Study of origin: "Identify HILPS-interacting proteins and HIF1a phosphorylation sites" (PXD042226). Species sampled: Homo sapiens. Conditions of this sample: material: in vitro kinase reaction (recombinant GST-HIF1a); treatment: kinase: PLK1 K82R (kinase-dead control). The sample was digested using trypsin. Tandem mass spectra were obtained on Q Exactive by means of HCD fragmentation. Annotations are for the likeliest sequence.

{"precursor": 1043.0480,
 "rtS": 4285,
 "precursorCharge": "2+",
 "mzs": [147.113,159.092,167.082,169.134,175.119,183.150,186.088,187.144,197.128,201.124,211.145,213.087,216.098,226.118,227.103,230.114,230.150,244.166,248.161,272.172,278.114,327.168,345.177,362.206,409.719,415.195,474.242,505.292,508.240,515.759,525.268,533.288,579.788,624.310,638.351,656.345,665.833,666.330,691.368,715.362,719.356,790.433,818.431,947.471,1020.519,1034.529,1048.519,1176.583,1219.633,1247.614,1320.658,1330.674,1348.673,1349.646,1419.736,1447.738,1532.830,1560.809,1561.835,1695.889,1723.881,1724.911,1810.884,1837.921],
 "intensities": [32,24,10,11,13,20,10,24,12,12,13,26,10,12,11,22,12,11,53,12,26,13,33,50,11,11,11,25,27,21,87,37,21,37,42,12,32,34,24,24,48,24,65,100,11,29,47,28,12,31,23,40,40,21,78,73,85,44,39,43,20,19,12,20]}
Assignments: y1 (147.11), imm. W (159.09), internal-TV (201.12), internal-NT (216.10), internal-TQ (230.11), y2-H2O (230.15), y2 (248.16), internal-YN (278.11), y3-NH3 (345.18), y3 (362.21), internal-WVE (415.20), a5 (505.29), y4-NH3 (508.24), b9-H2O++ (515.76), y4 (525.27), b5 (533.29), b10-H2O++ (579.79), b11++ (624.31), y5 (638.35), b12-H2O++ (665.83), b12-NH3++ (666.33), a6 (691.37), b13-H2O++ (715.36), b6 (719.36), a7 (790.43), b7 (818.43), b8 (947.47), y9-NH3 (1020.52), prec-NH3++ (1034.53), b9 (1048.52), b10 (1176.58), b11 (1247.61), b12-H2O (1330.67), b12 (1348.67), a13 (1419.74), b13 (1447.74), a14 (1532.83), b14 (1560.81), a15 (1695.89), b15 (1723.88), b16 (1837.92)
Candidate peptides: {"RGGYVWVETQATVIYNTK": "99%"}
Elemental formula: C95H145N25O28
Error: +5.9 ppm
Explained intensity: 81%
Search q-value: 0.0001
Order not shown by the fragments: R1-V5